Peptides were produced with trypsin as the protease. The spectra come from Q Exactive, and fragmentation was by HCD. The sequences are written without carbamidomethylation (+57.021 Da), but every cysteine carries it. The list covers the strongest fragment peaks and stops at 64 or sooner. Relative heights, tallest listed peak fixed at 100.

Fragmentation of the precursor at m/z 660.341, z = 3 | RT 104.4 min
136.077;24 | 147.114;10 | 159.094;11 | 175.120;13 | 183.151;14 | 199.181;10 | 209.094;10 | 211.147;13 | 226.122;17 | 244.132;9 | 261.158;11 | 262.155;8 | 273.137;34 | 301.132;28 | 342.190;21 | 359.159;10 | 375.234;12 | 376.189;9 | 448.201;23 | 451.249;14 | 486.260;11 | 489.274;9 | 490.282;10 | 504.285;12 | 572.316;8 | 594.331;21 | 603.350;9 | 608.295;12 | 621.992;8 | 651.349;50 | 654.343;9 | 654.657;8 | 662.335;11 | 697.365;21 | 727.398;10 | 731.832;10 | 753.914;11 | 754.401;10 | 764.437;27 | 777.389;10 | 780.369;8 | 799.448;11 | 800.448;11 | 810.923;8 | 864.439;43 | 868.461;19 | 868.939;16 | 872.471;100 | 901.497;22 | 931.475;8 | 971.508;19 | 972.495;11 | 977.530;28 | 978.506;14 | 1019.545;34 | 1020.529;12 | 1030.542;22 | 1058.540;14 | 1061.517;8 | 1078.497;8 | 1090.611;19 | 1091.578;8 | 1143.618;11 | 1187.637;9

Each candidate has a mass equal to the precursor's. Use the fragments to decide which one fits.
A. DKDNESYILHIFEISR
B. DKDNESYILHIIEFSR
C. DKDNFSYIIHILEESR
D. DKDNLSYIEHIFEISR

D.

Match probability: 99%
Annotation: 175.120 [y1] | 262.155 [y2] | 375.234 [y3] | 504.285 [y4] | 651.349 [y5] | 764.437 [y6] | 901.497 [y7] | 451.249 [y7++] | 1030.542 [y8] | 1143.618 [y9] | 572.316 [y9++] | 697.365 [y11++] | 753.914 [y12++] | 810.923 [y13++] | 868.461 [y14++] | 621.992 [y15+++] | 244.132 [b2] | 359.159 [b3] | 1078.497 [b9] | 608.295 [b10++] | 486.260 [y4-H2O] | 226.122 [b2-H2O] | 931.475 [b8-H2O] | 654.343 [p-H2O+++] | 654.657 [p-NH3+++] | 136.077 [immonium Y]